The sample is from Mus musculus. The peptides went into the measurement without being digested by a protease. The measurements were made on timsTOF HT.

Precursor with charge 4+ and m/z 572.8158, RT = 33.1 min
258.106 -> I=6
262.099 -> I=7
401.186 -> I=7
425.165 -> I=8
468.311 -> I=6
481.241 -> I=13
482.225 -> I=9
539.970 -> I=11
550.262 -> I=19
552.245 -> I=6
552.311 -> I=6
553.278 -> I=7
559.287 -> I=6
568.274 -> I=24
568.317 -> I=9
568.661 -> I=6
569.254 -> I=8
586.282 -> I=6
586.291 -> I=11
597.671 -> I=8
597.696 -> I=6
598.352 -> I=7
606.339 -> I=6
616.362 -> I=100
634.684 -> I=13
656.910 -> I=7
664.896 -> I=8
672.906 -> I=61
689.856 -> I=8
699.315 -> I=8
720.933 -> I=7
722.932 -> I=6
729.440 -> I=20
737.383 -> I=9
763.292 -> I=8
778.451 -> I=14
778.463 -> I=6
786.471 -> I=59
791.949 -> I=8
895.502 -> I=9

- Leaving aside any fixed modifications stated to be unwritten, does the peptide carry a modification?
  The answer is no.

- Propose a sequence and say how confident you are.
  QELQSMNIIPRLKLAKYNE
How sure: 99%

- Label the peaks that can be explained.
  m/z 616.362: y10++
m/z 672.906: y11++
m/z 786.471: y13++
m/z 568.274: b5-H2O
m/z 729.440: y12++
m/z 481.241: b4-H2O
m/z 568.317: y14+++
m/z 482.225: b4-NH3
m/z 737.383: y6
m/z 895.502: y15++
m/z 699.315: b6-H2O
m/z 569.254: b5-NH3
m/z 425.165: y3
m/z 720.933: y12-NH3++
m/z 262.099: y2
m/z 586.282: b5
m/z 258.106: b2